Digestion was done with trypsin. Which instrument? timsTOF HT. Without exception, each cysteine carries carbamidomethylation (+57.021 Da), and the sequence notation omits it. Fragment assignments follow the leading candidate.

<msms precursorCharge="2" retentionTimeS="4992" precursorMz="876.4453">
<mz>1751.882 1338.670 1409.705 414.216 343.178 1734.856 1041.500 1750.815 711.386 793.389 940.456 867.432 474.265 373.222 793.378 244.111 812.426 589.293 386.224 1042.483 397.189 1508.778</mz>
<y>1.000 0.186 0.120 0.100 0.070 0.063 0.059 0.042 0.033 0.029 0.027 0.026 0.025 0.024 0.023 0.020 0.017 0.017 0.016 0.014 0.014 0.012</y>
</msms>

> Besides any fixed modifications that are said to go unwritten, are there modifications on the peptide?
No reportable modification.

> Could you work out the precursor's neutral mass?
1750.876 Da. Working: subtract the proton mass 1.00728 from the m/z, then multiply by 2.

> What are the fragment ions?
y3	373.222
y4	474.265
y5	589.293
y7	793.389
y8	940.456
y9	1041.500
y12	1338.670
y13	1409.705
y14	1508.778
b2	244.111
b3	343.178
b4	414.216
b7	711.386
b8	812.426
prec-H2O^2+	867.432
prec	1751.882

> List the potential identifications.
WGVAPTVTFGFDTPTR
Confidence in the match: 99%
Competing matches: n/a

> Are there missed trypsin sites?
Missed sites: 0.

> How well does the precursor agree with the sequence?
Theoretical m/z 876.4412; mass error +4.7 ppm.

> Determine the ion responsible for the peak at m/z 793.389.
For m/z 793.389, the assignment is y7: the last 7 residues (GFDTPTR), charge 1+.

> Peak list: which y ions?
y3, y4, y5, y7, y8, y9, y12, y13 and y14.